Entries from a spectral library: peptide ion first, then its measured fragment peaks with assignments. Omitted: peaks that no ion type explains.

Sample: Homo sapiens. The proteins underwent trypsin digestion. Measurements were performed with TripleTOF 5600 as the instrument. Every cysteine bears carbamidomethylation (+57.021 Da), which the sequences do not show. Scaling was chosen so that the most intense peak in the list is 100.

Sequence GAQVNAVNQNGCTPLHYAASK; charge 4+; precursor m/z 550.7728
84.044 28 Q-NH3 immonium
86.094 28 L/I immonium
101.070 72 a2
129.066 23 b2
129.103 28 y1-H2O
147.111 23 y1
214.120 23 internal-VN
234.147 39 y2
257.121 75 b3
376.219 40 y4
443.741 41 y8++
524.239 23 b6-NH3
539.285 26 y5
541.273 100 b6
582.307 26 internal-PLHYA
602.803 38 y11++
623.318 31 b7-NH3
651.297 39 y12-NH3++
659.811 51 y12++
676.336 33 y6
737.345 25 b8-NH3
754.395 23 b8
780.873 66 y14++
886.493 95 y8
1204.595 25 y11
1318.627 42 y12
Estimated confidence: secure